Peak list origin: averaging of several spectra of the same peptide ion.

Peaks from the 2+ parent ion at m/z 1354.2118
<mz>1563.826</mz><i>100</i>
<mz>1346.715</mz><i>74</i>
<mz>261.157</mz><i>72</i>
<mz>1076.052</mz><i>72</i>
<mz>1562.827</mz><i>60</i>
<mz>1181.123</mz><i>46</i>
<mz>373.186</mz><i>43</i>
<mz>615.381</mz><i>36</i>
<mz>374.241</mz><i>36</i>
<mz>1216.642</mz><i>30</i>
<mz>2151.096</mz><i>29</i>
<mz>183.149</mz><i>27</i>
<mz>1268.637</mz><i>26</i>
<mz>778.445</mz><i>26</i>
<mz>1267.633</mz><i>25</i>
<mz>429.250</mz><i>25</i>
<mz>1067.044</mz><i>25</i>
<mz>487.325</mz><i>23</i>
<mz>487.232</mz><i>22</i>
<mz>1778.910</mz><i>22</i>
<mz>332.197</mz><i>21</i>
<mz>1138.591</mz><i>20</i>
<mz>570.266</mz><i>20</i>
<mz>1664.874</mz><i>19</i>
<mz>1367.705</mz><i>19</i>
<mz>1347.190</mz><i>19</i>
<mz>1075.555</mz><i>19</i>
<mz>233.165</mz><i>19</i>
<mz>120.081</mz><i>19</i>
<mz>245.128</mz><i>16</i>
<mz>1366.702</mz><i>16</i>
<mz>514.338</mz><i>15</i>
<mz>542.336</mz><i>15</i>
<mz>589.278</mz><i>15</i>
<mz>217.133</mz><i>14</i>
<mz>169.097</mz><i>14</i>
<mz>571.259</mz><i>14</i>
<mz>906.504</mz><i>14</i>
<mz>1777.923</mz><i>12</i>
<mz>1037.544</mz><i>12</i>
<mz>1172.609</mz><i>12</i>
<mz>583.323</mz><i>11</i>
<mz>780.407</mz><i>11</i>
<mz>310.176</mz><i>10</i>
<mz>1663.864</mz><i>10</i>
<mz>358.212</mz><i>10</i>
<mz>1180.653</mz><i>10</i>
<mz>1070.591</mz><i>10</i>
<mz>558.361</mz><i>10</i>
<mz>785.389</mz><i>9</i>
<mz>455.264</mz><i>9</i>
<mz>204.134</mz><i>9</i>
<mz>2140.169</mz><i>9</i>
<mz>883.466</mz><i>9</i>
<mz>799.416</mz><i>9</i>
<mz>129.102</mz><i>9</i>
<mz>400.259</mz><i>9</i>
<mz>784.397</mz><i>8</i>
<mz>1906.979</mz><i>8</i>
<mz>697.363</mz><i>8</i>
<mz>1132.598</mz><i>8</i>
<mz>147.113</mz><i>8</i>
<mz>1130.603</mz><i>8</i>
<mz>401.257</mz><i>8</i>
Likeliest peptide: FIAPLP(+15.99)FQNTPVVETMQYGALLGGK
Assignment confidence: probable, 95%
Alternative assignments: FIAP(+15.99)LPFQNTPVVETMQYGALLGGK (outside chance, 5%)
The site of the modification is ambiguous.
Mods: oxidation on P6
Chemical formula: C126H195N29O35S
Calculated monoisotopic mass: 2706.4091 Da
Bonds covered: 19 of 24
Protein match: Farnesyl diphosphate synthase (ispA, P22939)
Species: Escherichia coli
Stretches of unproven order: F1-I2, P6-Q8, P11-V12, L22-G23
Interpreted peaks under the best match: 120.08 (F immonium), 129.10 (y1-H2O), 147.11 (y1), 204.13 (y2), 233.17 (a2), 261.16 (b2), 332.20 (b3), 374.24 (y4), 401.26 (a4), 429.25 (b4), 487.33 (y5), 514.34 (a5), 542.34 (b5), 558.36 (y6), 615.38 (y7), 778.45 (y8), 906.50 (y9), 1037.54 (y10), 1138.59 (y11), 1267.63 (y12), 1268.64 (y12 13C), 1366.70 (y13), 1367.71 (y13 13C), 1562.83 (y15), 1563.83 (y15 13C), 1663.86 (y16), 1664.87 (y16 13C), 1777.92 (y17), 1778.91 (y17 13C)

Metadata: The specimen is from Escherichia coli. Fragmented using HCD.